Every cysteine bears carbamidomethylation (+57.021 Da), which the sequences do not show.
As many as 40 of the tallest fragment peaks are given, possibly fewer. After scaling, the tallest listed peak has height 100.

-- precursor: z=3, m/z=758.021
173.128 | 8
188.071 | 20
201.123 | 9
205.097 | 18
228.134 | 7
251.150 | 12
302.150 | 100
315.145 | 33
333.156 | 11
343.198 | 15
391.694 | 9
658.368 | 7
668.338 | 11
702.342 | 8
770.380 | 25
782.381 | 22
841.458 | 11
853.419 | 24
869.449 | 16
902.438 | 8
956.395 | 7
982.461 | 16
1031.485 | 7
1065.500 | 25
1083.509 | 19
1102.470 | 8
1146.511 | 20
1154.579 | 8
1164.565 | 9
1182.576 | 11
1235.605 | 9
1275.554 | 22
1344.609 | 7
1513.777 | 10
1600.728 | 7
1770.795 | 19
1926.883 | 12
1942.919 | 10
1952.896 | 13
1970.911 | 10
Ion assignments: 205.10 y1; 302.15 y2; 658.37 y5; 902.44 y7; 1031.49 y8; 1146.51 y9; 1275.55 y10; 343.20 b3; 770.38 b10; 869.45 b11; 1770.80 b18; 1970.91 b20; 1952.90 b20-H2O; 841.46 a11; 1942.92 a20; 173.13 VT-CO internal; 201.12 VT internal; 228.13 VQ internal
Best match: KVN[Deamidated]GGAAGGGVQEDEEDRVTPW [good]
PTMs: deamidation on N3
Calculated mass: 2271.0404 Da
Explained intensity: 52%
Bond coverage: 11 of 21
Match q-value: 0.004
Source protein: Tryptophan--tRNA ligase, cytoplasmic (wars-1, G5EDY2)
Protein positions: 16-37
Neutral mass: 2271.041 Da

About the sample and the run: The biological material was derived from Caenorhabditis elegans. Sample details: strain: syp-4::ha(ie29); gfp::cosa-1(meIs8); genotype: HA-tagged SYP-4, GFP-tagged COSA-1; material: meiotic nuclei from germline; time: young adult (48 hours after L1); medium: peptone-enriched nematode growth medium with E. coli OP50; treatment: bait: anti-HA antibody (SYP-4::HA); extract: anti-HA immunoprecipitation, in-gel digestion. Digestion enzyme: chymotrypsin.